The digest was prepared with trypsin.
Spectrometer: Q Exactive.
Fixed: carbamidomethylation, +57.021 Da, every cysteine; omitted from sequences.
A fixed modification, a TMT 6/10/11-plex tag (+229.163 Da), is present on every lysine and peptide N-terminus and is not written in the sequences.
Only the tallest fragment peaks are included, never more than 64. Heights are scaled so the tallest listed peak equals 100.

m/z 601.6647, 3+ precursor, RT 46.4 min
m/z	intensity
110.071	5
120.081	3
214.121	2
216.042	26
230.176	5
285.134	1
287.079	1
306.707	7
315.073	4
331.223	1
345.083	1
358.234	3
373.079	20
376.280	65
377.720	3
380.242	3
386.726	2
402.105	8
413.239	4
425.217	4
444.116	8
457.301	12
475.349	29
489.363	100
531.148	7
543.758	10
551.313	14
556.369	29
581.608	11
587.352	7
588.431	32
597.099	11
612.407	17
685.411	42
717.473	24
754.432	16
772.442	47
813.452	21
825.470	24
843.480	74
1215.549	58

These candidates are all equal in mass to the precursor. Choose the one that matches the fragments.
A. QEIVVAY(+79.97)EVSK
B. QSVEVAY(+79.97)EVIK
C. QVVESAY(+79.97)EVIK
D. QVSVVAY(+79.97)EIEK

C
Number of matched b and y ions: 2 for A, 8 for B, 11 for C and 3 for D.

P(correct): 99%
Fragment matches:
489.363  y_2+
843.480  b_6+
376.280  y_1+
1215.549  b_8+
772.442  b_5+
685.411  b_4+
588.431  y_3+
556.369  b_3+
216.042  imm. Y(ph)
825.470  b_6-H2O+
717.473  y_4+
373.079  int Y(+79.97)E
754.432  b_5-H2O+
457.301  b_2+
444.116  int AY(+79.97)E
402.105  int SAY(+79.97)
531.148  int ESAY(+79.97)
315.073  int AY(+79.97)
358.234  b_1+
287.079  int AY(+79.97)-CO